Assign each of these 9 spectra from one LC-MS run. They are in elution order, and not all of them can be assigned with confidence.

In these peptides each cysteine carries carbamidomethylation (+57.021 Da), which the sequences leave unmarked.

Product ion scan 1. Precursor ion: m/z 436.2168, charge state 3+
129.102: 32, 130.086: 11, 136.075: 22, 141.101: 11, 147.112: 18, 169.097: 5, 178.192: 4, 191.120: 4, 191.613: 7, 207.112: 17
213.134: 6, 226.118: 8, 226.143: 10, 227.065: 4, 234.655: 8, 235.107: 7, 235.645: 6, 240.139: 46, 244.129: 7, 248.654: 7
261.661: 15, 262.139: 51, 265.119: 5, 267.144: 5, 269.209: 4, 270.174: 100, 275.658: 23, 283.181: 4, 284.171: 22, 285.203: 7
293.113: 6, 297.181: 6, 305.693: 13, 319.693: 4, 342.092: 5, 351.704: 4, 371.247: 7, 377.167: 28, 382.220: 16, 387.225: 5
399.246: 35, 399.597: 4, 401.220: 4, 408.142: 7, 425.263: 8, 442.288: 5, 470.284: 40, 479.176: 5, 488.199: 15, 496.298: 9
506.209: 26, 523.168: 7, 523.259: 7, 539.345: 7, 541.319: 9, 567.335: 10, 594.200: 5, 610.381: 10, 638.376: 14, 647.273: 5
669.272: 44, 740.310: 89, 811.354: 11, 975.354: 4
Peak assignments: y1 at 147.112, y2 at 262.139, y3 at 377.167, y4 at 506.209, y5 at 669.272, y6 at 740.310, y7 at 811.354, b2 at 285.203, b3 at 399.246, b4 at 496.298, b4 2+ at 248.654, b5 at 567.335, b5 2+ at 284.171, b6 at 638.376, b6 2+ at 319.693, b7 2+ at 401.220, b9 2+ at 523.259, y1-H2O at 129.102, y1-NH3 at 130.086, y2-H2O at 244.129, y4-H2O at 488.199, b3-NH3 at 382.220, b3-H2O 2+ at 191.120, b3-NH3 2+ at 191.613, b4-NH3 2+ at 240.139, b5-NH3 2+ at 275.658, a3 at 371.247, a6 at 610.381, internal PA-CO at 141.101, internal PA at 169.097, internal AY-CO at 207.112, internal AY at 235.107, internal YE-CO at 265.119, internal YE at 293.113, internal YEN[Deamidated] at 408.142, internal AYEN[Deamidated] at 479.176, internal YEN[Deamidated]D at 523.168, immonium Y at 136.075
Putative peptide: RKNPAAYEN[Deamidated]DK, 99%
Protein: Cytochrome b-c1 complex subunit 8 (UQCRQ, O14949)

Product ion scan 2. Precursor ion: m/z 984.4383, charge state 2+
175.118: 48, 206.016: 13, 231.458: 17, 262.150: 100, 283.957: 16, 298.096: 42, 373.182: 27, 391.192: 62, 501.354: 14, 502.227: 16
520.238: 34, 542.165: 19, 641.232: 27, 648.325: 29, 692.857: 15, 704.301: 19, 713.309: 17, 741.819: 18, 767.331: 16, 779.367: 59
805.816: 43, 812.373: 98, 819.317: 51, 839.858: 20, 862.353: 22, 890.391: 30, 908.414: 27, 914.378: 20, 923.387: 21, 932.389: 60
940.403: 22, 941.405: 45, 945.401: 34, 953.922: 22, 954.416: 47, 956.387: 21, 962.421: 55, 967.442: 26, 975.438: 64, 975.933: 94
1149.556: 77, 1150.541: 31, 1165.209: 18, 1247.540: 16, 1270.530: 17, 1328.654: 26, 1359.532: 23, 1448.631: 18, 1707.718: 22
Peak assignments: y1 at 175.118, y2 at 262.150, y3 at 391.192, y4 at 520.238, y5 at 648.325, y6 at 779.367, y7 at 908.414, y9 at 1149.556, b7 at 704.301, b8 at 819.317, b13 at 1448.631, y3-H2O at 373.182, y4-H2O at 502.227, y7-H2O at 890.391, y10-NH3 at 1247.540, p-H2O 2+ at 975.438, p-NH3 2+ at 975.933
Putative peptide: GTADVTHDLQEMKEESR with a sodium ion in place of a proton (+21.982 Da); the site is not settled, 90%
Protein: Solute carrier family 2, facilitated glucose transporter member 1 (SLC2A1, P11166)

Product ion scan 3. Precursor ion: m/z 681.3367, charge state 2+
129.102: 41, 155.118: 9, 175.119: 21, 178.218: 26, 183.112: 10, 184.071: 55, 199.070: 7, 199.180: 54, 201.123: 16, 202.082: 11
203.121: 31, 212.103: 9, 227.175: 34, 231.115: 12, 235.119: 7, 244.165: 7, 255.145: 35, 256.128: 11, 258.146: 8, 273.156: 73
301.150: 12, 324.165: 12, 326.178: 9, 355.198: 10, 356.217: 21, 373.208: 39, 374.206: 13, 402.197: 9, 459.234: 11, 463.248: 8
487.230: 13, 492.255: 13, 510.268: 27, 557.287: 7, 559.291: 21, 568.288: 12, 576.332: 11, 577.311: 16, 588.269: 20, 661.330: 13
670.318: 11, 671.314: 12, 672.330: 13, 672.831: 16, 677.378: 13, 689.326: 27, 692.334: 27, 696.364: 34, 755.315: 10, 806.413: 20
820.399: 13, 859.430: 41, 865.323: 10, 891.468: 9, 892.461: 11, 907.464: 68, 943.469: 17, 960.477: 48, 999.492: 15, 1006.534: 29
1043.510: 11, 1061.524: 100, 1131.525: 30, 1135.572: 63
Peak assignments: y4 at 373.208, y5 at 510.268, y7 at 696.364, y8 at 859.430, y9 at 960.477, y10 at 1061.524, b3 at 202.082, b4 at 301.150, b5 at 402.197, y2-H2O at 201.123, y3-H2O at 258.146, y4-H2O at 355.198, y5-H2O at 492.255, y10-H2O at 1043.510, b3-H2O at 184.071, a4 at 273.156, a5 at 374.206, p-H2O 2+ at 672.330, p-NH3 2+ at 672.831, internal PGT at 256.128, internal SVH at 324.165, internal YSVH at 487.230
Putative peptide: GSGVTTYSVHPGTV, 99%
Protein: Retinol dehydrogenase 11 (RDH11, Q8TC12); Cleavage: one end was not made by the enzyme

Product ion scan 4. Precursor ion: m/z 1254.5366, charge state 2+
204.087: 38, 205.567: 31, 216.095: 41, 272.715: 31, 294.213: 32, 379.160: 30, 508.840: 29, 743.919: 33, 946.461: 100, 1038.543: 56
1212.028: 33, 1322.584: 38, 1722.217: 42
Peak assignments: y8 at 946.461, y11 at 1322.584, b2 at 216.095, b3 at 379.160
Putative peptide: SQYLSAEENYESCPPSPYTER selected as M+1, 60%

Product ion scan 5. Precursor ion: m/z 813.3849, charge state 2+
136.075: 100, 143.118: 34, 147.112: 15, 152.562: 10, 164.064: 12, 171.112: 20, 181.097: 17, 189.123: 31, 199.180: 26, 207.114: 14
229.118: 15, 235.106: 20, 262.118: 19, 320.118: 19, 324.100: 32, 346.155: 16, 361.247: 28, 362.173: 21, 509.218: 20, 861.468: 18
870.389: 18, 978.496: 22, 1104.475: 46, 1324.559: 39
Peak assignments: y2 at 189.123, b2 at 324.100, b4 at 509.218, b9 at 1104.475, b11 at 1324.559, y2-H2O at 171.112, internal YA at 235.106, internal CGK at 346.155, immonium Y at 136.075
Putative peptide: YCGKPYTYAYGLGL, 90%
Protein: Retinoid isomerohydrolase (RPE65, Q16518); Cleavage: one end was not made by the enzyme

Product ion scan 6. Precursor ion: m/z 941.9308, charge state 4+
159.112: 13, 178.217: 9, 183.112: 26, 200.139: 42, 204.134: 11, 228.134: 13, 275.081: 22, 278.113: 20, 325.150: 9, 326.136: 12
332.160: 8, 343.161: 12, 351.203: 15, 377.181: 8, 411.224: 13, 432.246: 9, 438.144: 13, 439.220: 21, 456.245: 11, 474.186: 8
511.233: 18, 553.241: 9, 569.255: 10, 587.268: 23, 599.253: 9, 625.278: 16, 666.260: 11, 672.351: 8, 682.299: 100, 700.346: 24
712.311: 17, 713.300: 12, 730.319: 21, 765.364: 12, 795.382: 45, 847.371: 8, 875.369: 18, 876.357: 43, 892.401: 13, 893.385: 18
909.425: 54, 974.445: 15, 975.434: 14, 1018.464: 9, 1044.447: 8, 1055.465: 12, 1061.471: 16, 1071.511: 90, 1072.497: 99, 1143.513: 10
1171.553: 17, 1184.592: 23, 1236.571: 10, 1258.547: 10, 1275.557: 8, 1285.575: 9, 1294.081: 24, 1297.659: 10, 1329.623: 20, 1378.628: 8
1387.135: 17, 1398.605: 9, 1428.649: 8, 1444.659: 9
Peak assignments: y2 at 204.134, y3 at 351.203, y4 at 511.233, y5 at 625.278, y6 at 682.299, y7 at 795.382, y8 at 909.425, y9 at 1072.497, y10 at 1171.553, y12 at 1329.623, y13 at 1444.659, y23 2+ at 1236.571, y24 2+ at 1294.081, y26 2+ at 1387.135, b2 at 228.134, b3 at 343.161, b4 at 456.245, b6 at 730.319, b7 at 893.385, b26 2+ at 1428.649, y8-NH3 at 892.401, y9-NH3 at 1055.465, y24-NH3 2+ at 1285.575, y26-NH3 2+ at 1378.628, b3-H2O at 325.150, b3-NH3 at 326.136, b4-NH3 at 439.220, b5-NH3 at 599.253, b6-H2O at 712.311, b7-H2O at 875.369, b7-NH3 at 876.357, b8-H2O at 974.445, b9-H2O at 1061.471, b11-H2O at 1275.557, a2 at 200.139, internal CN at 275.081, internal NY at 278.113, internal NYV at 377.181, internal CNY at 438.144
Putative peptide: QVDLCNYVSVN[Deamidated]GATAHPHIENDGTVYNIGNCFGK, 85% or QVDLCNYVSVNGATAHPHIEN[Deamidated]DGTVYNIGNCFGK, 10%
Protein: Retinoid isomerohydrolase (RPE65, Q16518)

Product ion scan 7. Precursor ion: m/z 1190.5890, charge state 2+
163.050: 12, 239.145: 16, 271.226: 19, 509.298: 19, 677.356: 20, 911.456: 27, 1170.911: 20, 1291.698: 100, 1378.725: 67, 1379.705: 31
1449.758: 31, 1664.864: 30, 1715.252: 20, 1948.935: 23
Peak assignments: y7 at 677.356, y9 at 911.456, y13 at 1291.698, y14 at 1378.725, y15 at 1449.758, y17 at 1664.864
Putative peptide: AGDQLGSSSQASPGLLSFSVASASR, 90%
Protein: WD repeat-containing protein 81 (WDR81, Q562E7)

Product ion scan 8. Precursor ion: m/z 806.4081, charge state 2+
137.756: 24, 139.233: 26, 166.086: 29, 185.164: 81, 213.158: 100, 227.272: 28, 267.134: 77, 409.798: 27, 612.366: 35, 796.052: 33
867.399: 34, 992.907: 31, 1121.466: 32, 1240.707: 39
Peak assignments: y1 at 166.086, y2 at 267.134, b2 at 213.158, b7 at 612.366, a2 at 185.164
Putative peptide: VIVTGAAPMSTSVMTF, 90%
Protein: Long-chain-fatty-acid--CoA ligase 5 (ACSL5, Q9ULC5); Cleavage: one end was not made by the enzyme

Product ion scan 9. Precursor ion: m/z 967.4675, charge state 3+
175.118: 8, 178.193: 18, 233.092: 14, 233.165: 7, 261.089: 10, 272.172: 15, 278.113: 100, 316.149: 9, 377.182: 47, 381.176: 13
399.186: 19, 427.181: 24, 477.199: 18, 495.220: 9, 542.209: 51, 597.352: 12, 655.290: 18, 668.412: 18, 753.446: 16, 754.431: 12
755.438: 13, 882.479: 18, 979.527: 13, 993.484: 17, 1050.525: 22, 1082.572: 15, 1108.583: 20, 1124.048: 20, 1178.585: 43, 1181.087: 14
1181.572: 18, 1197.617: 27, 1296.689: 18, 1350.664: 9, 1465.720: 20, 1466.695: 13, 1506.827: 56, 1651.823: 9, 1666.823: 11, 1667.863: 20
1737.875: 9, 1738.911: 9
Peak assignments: y1 at 175.118, y5 at 597.352, y7 at 753.446, y8 at 882.479, y11 at 1197.617, y12 at 1296.689, y14 at 1506.827, y16 at 1737.875, y21 2+ at 1181.087, b2 at 278.113, b3 at 377.182, y20-NH3 2+ at 1124.048, b2-NH3 at 261.089, internal DSI at 316.149, internal PTYD at 477.199
Putative peptide: YNVYPTYDFACPIVDSIEGVTHALR, 90%

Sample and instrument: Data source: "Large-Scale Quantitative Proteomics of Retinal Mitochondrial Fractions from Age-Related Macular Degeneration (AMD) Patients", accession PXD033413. The material is from Homo sapiens. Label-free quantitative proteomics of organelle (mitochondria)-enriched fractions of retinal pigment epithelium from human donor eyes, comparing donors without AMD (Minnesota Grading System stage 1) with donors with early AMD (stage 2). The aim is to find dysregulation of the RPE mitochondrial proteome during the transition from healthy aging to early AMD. Conditions of this sample: material: retinal pigment epithelium, organelle-enriched fraction; clinical group: no AMD (Minnesota Grading System stage 1). The digestion used trypsin. The mass spectrometer was Orbitrap Fusion Lumos.